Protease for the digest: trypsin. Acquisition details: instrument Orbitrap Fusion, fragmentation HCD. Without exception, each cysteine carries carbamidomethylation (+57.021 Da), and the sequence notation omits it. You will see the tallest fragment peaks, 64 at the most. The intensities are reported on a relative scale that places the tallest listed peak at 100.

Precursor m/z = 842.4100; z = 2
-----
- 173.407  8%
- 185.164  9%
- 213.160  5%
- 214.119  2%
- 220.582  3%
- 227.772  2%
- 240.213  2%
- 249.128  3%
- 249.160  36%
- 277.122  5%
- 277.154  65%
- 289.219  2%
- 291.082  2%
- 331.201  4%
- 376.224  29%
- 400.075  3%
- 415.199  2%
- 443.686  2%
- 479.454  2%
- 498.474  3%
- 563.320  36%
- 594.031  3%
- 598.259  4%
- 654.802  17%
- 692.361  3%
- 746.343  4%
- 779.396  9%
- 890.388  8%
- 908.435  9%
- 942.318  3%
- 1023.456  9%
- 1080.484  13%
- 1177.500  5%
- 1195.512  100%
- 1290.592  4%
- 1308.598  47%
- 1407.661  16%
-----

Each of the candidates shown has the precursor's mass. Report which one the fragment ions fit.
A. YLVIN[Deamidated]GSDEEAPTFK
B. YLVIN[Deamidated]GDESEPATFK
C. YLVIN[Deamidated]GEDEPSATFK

Answer B: YLVIN[Deamidated]GDESEPATFK.

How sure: 0.99
Fragment ions: int. LV-CO at 185.164 | int. LV at 213.160 | a2+ at 249.160 | b2+ at 277.154 | b3+ at 376.224 | y5+ at 563.320 | y11++ at 598.259 | y12++ at 654.802 | y6+ at 692.361 | y7+ at 779.396 | y8+ at 908.435 | y9+ at 1023.456 | y10+ at 1080.484 | y11-H2O+ at 1177.500 | y11+ at 1195.512 | y12-H2O+ at 1290.592 | y12+ at 1308.598 | y13+ at 1407.661